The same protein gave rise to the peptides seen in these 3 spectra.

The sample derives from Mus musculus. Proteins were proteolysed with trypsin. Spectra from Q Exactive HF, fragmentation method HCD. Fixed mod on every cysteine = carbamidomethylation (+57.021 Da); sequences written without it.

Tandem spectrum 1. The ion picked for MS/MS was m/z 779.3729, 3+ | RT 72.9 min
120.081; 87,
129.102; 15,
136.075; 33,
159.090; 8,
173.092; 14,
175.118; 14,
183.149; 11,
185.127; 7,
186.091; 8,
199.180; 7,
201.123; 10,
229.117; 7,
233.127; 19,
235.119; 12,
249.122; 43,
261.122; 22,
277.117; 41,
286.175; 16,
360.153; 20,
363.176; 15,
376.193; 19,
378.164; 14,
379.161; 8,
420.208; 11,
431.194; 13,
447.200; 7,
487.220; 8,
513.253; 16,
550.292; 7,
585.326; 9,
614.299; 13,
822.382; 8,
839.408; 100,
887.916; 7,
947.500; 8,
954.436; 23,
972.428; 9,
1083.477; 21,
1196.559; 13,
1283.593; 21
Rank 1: FETALLSSGFSLEDPQTHSNR
Reliability: 99%
Alternatives: n/a
Fragment annotation: imm(F) (120.081) | internal-TA (173.092) | y1 (175.118) | internal-AL (185.127) | internal-LS (201.123) | a2 (249.122) | b2 (277.117) | internal-TAL (286.175) | b3-H2O (360.153) | y3 (376.193) | b3 (378.164) | internal-SSGF (379.161) | y7^2 (420.208) | b4-H2O (431.194) | y4 (513.253) | y5 (614.299) | y7-NH3 (822.382) | y7 (839.408) | y16^2 (887.916) | y8 (954.436) | y9 (1083.477) | y10 (1196.559) | y11 (1283.593)

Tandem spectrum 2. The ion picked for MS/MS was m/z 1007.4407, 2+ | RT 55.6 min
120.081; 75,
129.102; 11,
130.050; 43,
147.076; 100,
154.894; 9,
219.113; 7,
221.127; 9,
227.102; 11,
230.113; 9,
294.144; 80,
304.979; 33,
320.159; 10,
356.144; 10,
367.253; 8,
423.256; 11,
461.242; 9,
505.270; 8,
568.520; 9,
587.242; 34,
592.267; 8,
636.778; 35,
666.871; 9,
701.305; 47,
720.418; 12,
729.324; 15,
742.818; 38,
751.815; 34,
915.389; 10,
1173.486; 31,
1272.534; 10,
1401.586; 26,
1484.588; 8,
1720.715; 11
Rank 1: PEEVHHGEEEVETFAFQ
Reliability: 99%
Alternatives: n/a
Fragment annotation: imm(F) (120.081) | y1-NH3 (130.050) | y1 (147.076) | internal-FA (219.113) | b2 (227.102) | y2 (294.144) | internal-TFA (320.159) | b3 (356.144) | b10^2 (587.242) | b5 (592.267) | b11^2 (636.778) | b12^2 (701.305) | b6 (729.324) | b13-H2O^2 (742.818) | b13^2 (751.815) | b8 (915.389) | b10 (1173.486) | b11 (1272.534) | b12 (1401.586) | b15 (1720.715)

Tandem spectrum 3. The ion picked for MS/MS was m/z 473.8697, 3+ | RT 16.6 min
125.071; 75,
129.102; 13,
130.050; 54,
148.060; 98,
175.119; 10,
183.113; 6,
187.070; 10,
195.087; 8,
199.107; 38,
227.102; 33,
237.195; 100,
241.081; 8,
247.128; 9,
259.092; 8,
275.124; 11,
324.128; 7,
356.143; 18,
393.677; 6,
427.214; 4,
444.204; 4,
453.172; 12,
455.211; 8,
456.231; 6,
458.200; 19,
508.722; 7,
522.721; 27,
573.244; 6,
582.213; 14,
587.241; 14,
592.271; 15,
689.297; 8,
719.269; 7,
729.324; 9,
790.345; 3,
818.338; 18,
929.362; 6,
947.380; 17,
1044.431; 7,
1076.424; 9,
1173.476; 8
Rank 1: PEEVHHGEEEVE
Reliability: 99%
Alternatives: n/a
Fragment annotation: y1-H2O (130.050) | y1 (148.060) | internal-GE (187.070) | internal-HG (195.087) | a2 (199.107) | b2 (227.102) | internal-EE-H2O (241.081) | y2 (247.128) | internal-EE (259.092) | internal-HH (275.124) | internal-HGE (324.128) | b3 (356.143) | b7^2 (393.677) | a4 (427.214) | internal-HGEE (453.172) | b4 (455.211) | b8^2 (458.200) | b9^2 (522.721) | b10^2 (587.241) | b5 (592.271) | b6 (729.324) | y8-H2O (947.380) | b9 (1044.431) | b10 (1173.476)

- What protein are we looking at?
  Heat shock protein HSP 90-beta (Hsp90ab1, P11499).

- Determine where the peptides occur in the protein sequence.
  PEEVHHGEEEVE (2-13), PEEVHHGEEEVETFAFQ (2-18), FETALLSSGFSLEDPQTHSNR (659-679).

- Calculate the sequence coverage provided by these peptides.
  Sequence coverage: 38/724 residues, 5%.